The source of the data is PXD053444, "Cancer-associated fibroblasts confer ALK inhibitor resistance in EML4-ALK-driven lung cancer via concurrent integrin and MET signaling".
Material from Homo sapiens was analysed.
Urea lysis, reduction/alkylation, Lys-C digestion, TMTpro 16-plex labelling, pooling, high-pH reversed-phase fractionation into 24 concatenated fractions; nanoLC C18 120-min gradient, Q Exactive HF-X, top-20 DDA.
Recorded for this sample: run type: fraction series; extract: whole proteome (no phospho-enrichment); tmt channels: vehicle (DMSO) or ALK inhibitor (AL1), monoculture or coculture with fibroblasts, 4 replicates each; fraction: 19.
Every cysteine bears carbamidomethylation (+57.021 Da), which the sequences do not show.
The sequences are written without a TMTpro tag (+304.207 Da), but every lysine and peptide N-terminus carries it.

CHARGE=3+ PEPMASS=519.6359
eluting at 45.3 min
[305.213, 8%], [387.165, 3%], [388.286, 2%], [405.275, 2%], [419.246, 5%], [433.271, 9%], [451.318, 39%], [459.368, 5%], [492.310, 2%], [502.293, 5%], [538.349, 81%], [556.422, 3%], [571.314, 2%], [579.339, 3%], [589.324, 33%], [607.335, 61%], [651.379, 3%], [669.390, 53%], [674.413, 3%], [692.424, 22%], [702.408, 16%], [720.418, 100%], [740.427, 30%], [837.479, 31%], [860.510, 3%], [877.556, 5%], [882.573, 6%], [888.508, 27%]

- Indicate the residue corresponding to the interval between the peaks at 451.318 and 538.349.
  The match is serine (S): gap 87.031, residue mass 87.032.

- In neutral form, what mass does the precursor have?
  The calculation (m/z − 1.00728) × 3 returns 1555.886 Da.

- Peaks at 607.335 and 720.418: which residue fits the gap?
  Difference 113.083, in line with leucine or isoleucine (L/I) (residue mass 113.084).

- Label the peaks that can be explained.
  m/z 451.318: y1 +K
m/z 538.349: y2 +S
m/z 669.390: y3 +M
m/z 740.427: y4 +A
m/z 837.479: y5 +P
m/z 419.246: y5²⁺
m/z 433.271: b1 +Q
m/z 607.335: b3 +SS
m/z 720.418: b4 +L
m/z 888.508: b6 +PA
m/z 651.379: y3-H2O
m/z 502.293: b2-H2O
m/z 589.324: b3-H2O
m/z 702.408: b4-H2O
m/z 405.275: a1
m/z 492.310: a2
m/z 579.339: a3
m/z 692.424: a4
m/z 860.510: a6
m/z 387.165: int PAMS
m/z 305.213: whole tag

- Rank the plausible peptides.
  QSSLPAMSK
Estimated confidence: confident

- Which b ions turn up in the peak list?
  b1, b3, b4 and b6.

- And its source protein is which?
  Protein wntless homolog (WLS, Q5T9L3), residues 411 to 419.

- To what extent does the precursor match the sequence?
  The mass error is -1.9 ppm, as the calculated m/z is 519.6369.